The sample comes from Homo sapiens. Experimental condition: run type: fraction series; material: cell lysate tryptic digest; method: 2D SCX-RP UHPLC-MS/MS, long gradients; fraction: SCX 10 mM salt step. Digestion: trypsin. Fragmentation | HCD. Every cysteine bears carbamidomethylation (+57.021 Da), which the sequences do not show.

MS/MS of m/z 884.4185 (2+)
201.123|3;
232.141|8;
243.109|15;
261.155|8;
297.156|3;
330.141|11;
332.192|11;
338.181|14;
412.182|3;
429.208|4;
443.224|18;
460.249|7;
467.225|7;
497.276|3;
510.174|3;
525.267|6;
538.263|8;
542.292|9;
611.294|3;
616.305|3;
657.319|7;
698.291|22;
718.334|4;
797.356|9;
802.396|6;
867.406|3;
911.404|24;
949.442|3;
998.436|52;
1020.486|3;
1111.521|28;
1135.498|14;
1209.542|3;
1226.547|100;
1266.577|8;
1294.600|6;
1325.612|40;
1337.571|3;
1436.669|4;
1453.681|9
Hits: {"ISNQVDLSNVCAQ(+0.98)YR": "99%"}
PTMs: deamidation on Q13 | Theoretical neutral mass: 1766.8257 Da | Precursor mass error: -1.9 ppm | Matched intensity: 80% | Backbone bonds with an ion: 12 of 14 | Protein match: Nuclear pore complex protein Nup155 (NUP155, O75694) | Location: 907-921 | Protein's organism: Homo sapiens | Stretches of unproven order: I1-S2, Y14-R15
Explained peaks: 1226.547 = y10, 998.436 = y8, 1325.612 = y11, 1111.521 = y9, 911.404 = y7, 698.291 = y5, 443.224 = b4, 243.109 = int NQ, 338.181 = y2, 330.141 = int SNQ, 797.356 = y6, 542.292 = b5, 1453.681 = y12, 538.263 = y4, 657.319 = b6, 467.225 = y3, 525.267 = b5-NH3, 718.334 = y12-H2O²⁺, 429.208 = int SNQV, 297.156 = b3-H2O, 201.123 = b2